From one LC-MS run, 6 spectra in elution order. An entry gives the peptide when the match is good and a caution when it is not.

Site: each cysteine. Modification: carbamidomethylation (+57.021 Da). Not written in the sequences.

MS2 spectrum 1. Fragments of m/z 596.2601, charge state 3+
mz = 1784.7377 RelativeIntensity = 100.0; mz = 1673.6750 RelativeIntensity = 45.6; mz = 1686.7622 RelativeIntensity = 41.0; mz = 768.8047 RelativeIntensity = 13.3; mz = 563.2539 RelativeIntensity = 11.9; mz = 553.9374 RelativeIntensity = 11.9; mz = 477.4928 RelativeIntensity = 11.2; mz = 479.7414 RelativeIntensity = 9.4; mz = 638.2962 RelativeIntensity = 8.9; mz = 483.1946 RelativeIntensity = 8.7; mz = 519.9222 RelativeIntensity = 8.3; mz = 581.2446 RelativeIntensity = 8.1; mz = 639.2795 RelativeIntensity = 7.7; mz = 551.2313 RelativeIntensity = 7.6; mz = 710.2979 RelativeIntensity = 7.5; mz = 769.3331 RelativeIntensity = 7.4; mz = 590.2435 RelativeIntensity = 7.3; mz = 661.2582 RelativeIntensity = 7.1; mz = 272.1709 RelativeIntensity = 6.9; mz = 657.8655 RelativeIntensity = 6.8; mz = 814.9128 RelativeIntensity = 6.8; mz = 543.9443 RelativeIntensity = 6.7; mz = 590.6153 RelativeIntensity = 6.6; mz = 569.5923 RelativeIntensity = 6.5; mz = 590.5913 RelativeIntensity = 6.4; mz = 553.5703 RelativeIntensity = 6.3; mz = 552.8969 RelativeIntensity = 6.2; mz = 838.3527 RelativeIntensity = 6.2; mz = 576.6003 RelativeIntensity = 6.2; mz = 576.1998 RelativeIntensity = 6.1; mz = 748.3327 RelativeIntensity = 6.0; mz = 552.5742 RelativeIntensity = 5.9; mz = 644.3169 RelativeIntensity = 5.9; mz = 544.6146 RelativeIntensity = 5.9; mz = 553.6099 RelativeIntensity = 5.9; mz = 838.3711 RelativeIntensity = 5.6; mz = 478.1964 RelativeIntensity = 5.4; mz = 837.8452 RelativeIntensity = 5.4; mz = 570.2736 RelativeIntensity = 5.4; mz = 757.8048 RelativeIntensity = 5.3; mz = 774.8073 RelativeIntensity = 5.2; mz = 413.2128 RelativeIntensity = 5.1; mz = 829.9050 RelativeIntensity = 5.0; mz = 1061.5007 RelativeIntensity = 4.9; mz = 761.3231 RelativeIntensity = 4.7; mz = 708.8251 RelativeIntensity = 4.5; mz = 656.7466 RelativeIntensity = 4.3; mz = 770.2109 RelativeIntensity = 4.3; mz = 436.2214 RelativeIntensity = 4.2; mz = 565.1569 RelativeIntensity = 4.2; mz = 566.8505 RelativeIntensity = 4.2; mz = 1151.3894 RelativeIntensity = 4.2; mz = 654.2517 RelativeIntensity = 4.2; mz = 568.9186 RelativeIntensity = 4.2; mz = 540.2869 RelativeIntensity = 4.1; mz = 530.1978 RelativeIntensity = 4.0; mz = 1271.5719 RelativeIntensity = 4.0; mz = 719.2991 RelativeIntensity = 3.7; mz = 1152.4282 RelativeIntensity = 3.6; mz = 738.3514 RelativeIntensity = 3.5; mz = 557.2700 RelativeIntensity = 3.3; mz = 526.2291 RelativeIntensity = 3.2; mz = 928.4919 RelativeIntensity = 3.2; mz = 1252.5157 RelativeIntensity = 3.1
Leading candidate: IHTGVKPY(+79.97)GCTECGK
Match confidence: 0.60
Assignments: 576.1998 (y9++); 590.5913 (p-NH3+++); 639.2795 (b11-NH3++); 768.8047 (y13++); 1151.3894 (y9+); 1673.6750 (y14+)

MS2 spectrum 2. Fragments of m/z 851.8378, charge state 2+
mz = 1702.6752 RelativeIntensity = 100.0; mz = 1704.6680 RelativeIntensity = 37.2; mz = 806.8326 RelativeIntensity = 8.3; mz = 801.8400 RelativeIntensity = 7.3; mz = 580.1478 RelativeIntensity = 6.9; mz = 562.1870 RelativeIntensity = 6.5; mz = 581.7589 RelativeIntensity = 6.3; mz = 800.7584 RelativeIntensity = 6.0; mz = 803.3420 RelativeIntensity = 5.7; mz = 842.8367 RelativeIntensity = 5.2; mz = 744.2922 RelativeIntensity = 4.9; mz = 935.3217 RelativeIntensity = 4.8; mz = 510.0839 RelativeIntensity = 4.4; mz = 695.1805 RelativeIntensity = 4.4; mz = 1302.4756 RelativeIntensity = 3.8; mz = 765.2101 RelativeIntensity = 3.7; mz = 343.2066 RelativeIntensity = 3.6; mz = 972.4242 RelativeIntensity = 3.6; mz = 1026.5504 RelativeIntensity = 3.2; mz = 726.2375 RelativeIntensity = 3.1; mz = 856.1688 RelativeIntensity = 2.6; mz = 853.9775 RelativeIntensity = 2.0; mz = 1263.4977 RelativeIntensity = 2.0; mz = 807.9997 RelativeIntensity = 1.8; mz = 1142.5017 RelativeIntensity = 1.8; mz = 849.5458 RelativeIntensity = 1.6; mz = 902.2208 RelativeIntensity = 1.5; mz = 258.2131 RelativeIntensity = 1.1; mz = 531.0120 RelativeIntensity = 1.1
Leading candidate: SGCCDDSALARS(+79.97)PAR
Match confidence: 0.50
Other possibilities: SGCCDDS(+79.97)ALARSPAR, probability 0.05
Assignments, taking the likeliest candidate: 343.2066 (y3+); 580.1478 (b5+); 695.1805 (b6+); 842.8367 (p-H2O++); 1702.6752 (p+)

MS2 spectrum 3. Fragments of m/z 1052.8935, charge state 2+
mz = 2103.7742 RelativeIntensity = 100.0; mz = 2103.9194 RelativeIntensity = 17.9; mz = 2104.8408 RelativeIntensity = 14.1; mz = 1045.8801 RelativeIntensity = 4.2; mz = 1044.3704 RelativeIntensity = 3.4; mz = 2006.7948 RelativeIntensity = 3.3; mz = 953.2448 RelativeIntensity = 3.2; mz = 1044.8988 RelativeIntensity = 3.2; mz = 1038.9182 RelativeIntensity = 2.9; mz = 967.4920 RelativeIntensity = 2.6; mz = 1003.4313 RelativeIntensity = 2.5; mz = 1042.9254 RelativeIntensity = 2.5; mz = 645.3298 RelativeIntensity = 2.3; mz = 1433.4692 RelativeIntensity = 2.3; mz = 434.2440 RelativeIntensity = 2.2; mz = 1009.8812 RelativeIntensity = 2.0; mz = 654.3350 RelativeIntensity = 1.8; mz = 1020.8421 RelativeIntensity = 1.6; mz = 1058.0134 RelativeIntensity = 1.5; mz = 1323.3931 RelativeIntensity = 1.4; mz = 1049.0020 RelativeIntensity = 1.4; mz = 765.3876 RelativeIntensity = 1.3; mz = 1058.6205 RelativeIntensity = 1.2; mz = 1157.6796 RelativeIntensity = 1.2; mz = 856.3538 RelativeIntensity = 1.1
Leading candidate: NDS(+79.97)DPTY(+79.97)GQQGHPNTWK
Match confidence: 0.70
Other possibilities: NDS(+79.97)DPT(+79.97)YGQQGHPNTWK, probability 0.10; NDSDPT(+79.97)Y(+79.97)GQQGHPNTWK, probability 0.05
Assignments, taking the likeliest candidate: 434.2440 (y3+); 645.3298 (y5+); 765.3876 (y6-NH3+); 953.2448 (b7+); 967.4920 (y8+); 1044.3704 (p-NH3++); 1323.3931 (b11+)

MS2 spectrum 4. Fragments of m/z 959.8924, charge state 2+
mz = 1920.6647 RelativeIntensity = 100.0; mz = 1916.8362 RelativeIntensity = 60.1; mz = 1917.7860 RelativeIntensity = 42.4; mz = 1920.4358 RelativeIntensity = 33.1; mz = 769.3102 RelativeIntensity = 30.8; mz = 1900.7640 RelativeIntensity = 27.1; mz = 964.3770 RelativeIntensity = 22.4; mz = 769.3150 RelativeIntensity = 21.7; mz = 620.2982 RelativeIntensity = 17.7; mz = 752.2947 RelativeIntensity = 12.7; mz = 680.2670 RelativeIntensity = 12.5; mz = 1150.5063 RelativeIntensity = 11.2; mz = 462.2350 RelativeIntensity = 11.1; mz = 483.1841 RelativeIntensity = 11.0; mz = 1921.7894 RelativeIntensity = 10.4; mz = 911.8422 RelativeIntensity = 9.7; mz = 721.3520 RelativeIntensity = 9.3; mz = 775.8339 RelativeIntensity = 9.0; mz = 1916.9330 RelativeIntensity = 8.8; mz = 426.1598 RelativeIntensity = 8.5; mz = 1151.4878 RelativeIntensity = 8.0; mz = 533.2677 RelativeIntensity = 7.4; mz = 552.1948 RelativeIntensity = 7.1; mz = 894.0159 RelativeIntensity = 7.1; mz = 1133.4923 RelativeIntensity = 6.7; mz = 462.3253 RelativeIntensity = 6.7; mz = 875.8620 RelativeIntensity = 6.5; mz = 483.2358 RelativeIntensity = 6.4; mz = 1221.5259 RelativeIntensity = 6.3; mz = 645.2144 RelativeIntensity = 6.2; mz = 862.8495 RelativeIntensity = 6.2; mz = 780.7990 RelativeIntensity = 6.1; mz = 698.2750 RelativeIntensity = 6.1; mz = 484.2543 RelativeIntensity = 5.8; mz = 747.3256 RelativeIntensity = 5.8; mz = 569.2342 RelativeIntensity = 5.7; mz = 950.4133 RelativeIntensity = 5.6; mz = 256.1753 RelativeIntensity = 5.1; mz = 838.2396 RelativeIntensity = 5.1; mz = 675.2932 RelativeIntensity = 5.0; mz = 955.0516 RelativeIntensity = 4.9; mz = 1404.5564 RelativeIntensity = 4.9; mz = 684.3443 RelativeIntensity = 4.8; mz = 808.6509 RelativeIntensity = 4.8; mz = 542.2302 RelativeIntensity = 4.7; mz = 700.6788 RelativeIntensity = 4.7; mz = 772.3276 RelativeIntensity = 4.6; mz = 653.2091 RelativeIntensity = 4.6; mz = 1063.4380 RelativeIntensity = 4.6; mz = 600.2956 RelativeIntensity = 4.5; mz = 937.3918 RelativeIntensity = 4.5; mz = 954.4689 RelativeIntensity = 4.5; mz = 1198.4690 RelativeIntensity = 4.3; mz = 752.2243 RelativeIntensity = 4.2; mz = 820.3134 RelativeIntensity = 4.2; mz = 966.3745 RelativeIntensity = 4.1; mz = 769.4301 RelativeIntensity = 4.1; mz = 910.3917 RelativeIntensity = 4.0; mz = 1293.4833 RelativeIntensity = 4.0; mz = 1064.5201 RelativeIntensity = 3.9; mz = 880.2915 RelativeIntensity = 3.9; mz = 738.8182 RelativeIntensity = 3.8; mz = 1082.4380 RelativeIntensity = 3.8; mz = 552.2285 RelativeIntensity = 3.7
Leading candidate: (-17.03)-QQEGGSQASVY(+79.97)TSATEGR
Match confidence: 0.99
Assignments: 426.1598 (b4+); 462.2350 (y4+); 483.1841 (b5+); 533.2677 (y5+); 552.1948 (b6-H2O+); 620.2982 (y6+); 675.2932 (y12++); 680.2670 (b7-H2O+); 698.2750 (b7+); 721.3520 (y7+); 738.8182 (y14-NH3++); 747.3256 (y14++); 752.2947 (b8-NH3+); 769.3102 (b8+); 775.8339 (y15++); 937.3918 (b10-H2O+); 964.3770 (y8+); 1063.4380 (y9+); 1221.5259 (y11+)

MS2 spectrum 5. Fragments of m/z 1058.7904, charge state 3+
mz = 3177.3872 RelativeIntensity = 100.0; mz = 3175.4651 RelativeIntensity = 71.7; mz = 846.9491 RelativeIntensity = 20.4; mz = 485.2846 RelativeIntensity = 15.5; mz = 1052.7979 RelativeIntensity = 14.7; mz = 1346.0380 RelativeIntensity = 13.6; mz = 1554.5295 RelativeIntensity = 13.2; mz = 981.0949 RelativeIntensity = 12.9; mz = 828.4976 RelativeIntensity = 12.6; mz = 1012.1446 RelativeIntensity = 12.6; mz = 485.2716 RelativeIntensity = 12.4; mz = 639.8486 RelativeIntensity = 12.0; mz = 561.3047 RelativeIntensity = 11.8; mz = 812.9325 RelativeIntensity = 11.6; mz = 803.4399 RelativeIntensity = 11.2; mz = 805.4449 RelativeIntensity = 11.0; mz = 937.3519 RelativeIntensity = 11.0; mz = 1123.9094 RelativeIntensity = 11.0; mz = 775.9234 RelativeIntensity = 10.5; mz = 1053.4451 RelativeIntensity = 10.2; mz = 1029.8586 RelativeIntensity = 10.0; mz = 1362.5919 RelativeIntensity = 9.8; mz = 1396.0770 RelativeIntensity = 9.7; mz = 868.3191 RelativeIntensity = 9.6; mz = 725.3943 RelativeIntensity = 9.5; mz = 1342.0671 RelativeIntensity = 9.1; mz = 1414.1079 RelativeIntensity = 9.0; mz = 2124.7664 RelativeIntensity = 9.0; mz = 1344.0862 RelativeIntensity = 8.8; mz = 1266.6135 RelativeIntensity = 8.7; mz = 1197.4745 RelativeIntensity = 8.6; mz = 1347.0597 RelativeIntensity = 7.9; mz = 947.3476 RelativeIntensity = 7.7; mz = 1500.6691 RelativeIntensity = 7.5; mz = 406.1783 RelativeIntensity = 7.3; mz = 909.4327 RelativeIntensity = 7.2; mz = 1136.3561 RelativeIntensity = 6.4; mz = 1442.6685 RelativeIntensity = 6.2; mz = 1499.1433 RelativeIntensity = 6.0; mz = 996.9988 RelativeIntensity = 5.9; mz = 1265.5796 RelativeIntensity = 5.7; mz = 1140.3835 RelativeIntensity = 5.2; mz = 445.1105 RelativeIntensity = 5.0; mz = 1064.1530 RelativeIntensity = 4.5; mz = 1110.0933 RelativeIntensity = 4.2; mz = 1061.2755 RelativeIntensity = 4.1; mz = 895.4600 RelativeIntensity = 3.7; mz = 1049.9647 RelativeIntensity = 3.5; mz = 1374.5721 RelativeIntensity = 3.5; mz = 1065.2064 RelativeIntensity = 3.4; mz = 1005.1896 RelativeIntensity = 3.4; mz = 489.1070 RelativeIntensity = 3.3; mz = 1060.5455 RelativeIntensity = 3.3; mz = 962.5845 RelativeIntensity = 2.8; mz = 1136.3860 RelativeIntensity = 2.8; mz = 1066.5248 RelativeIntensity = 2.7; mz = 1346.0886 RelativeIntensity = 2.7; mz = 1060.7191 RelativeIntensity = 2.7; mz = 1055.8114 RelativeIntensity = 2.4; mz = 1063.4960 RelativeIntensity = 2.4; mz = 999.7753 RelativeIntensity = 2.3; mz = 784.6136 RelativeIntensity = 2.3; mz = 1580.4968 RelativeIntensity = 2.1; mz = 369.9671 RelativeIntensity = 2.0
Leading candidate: KSPATPQAKPDGVTATAADEEEDEY(+79.97)SGGLC
Match confidence: 0.85
Assignments: 406.1783 (y4+); 485.2716 (b5+); 561.3047 (b11++); 725.3943 (b15++); 775.9234 (b16++); 846.9491 (b18++); 895.4600 (b19-H2O++); 1052.7979 (p-H2O+++); 1197.4745 (y22++); 1396.0770 (y26++)

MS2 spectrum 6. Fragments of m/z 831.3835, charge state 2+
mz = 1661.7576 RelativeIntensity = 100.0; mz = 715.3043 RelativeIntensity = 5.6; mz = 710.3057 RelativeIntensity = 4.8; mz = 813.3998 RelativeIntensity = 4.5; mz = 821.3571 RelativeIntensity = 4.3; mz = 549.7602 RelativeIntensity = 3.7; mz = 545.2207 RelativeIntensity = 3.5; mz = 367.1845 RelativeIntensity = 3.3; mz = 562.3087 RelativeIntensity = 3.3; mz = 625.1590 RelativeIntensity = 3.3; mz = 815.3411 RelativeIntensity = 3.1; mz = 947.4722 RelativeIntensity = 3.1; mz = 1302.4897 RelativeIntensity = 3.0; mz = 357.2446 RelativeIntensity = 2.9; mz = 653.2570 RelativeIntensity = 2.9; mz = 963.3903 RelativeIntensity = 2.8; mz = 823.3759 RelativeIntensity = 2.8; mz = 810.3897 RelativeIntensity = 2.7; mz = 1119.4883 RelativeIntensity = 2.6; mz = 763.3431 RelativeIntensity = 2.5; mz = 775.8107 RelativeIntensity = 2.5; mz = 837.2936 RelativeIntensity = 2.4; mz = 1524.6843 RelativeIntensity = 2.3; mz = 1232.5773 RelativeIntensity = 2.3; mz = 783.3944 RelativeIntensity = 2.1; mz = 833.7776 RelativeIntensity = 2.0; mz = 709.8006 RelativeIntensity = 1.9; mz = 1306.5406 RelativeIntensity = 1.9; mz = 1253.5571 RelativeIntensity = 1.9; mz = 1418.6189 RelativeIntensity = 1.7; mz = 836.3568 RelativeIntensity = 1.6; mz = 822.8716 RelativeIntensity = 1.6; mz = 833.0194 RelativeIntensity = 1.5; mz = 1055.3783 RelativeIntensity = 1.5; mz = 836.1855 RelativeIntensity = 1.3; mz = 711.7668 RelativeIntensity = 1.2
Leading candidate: HLDTLTEHY(+79.97)DIPK
Match confidence: 0.90
Assignments: 357.2446 (y3+); 562.3087 (b5-H2O+); 653.2570 (b10++); 709.8006 (b11++); 715.3043 (y5+); 810.3897 (b7+); 822.8716 (p-NH3++); 823.3759 (p-NH3++ iso1); 947.4722 (b8+); 963.3903 (y7-H2O+); 1418.6189 (b11+); 1524.6843 (y12+); 1661.7576 (p+)

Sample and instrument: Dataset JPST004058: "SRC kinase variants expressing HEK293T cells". The sample is from Homo sapiens. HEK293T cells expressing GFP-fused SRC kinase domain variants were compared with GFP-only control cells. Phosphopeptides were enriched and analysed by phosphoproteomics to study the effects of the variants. Sample details: strain: HEK293T; material: cell lysate; extract: TiO2 phosphopeptide enrichment. Peptides were generated by digestion with trypsin.